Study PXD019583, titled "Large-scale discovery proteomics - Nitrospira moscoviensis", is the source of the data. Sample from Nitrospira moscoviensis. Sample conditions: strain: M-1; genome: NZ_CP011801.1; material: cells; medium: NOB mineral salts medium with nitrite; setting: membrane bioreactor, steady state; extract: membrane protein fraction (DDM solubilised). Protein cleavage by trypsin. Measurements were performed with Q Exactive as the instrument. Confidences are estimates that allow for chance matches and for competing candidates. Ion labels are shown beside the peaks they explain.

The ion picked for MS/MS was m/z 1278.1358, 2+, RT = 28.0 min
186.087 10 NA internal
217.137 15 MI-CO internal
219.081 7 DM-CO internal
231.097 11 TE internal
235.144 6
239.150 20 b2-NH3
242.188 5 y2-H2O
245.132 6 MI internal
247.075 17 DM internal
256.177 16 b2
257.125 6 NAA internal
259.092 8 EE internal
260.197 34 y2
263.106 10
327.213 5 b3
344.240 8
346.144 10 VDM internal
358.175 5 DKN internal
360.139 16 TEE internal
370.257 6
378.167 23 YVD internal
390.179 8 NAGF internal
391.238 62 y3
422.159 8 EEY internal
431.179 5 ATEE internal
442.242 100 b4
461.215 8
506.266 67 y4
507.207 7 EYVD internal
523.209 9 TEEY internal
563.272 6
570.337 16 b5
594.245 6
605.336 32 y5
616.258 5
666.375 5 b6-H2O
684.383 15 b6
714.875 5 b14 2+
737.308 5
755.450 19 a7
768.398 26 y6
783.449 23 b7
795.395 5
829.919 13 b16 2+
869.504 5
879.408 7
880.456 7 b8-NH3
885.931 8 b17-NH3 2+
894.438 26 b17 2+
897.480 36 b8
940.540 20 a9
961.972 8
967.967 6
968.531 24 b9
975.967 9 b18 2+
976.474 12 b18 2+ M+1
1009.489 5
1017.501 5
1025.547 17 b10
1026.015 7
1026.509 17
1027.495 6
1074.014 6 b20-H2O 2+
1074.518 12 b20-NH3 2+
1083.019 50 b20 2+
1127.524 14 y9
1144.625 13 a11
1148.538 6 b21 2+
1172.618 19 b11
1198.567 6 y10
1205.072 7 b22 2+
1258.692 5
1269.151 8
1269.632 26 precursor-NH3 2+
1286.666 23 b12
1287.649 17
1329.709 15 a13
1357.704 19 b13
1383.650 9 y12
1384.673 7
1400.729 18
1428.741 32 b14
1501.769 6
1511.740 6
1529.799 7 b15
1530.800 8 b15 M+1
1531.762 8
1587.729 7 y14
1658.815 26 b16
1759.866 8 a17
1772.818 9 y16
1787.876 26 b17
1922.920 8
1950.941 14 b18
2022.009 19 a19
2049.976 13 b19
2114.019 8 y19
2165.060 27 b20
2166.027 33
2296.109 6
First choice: VRADKNVNAGFNAATEEYVDMIK
Estimated probability: 99%
Could also be: n/a
Mods: none; Chemical formula: C110H175N31O37S; Precursor error: +3.3 ppm; Cleavages seen: 21 of 22; Species: Nitrospira moscoviensis; Precursor neutral mass: 2554.257 Da